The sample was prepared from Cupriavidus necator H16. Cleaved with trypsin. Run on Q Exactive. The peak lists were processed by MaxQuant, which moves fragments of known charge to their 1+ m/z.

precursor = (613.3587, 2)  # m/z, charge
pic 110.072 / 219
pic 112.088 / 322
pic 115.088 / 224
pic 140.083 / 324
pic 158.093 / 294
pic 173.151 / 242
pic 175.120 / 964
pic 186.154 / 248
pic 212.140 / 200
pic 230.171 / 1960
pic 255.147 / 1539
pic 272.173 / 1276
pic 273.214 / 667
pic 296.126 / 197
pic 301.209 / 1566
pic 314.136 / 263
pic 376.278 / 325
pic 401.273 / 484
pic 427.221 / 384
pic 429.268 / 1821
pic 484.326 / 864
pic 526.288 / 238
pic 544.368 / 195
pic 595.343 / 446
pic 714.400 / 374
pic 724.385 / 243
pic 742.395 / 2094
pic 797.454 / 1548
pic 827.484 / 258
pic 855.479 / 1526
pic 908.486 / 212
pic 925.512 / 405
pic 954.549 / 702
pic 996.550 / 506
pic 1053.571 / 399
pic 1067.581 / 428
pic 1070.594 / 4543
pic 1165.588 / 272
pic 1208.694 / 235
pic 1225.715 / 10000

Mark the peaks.
- 175.12: y1 +R
- 272.17: y2 +P
- 484.33: y4 +LV
- 797.45: y7 +PSE
- 925.51: y8 +Q
- 301.21: b1 +(tmt)-A
- 429.27: b2 +Q
- 742.40: b5 +PSE
- 855.48: b6 +L
- 954.55: b7 +V
- 158.09: y1-NH3
- 255.15: y2-NH3
- 908.49: y8-NH3
- 595.34: b4-H2O
- 724.39: b5-H2O
- 273.21: a1
- 401.27: a2
- 714.40: a5
- 827.48: a6
- 1225.72: precursor
- 296.13: internal-PSE-H2O
- 314.14: internal-PSE
- 427.22: internal-PSEL
- 526.29: internal-PSELV
- 112.09: imm(R-NH3)
- 230.17: tag ion

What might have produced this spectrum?
1. (tmt)-AQPSELVPR | confident, 99%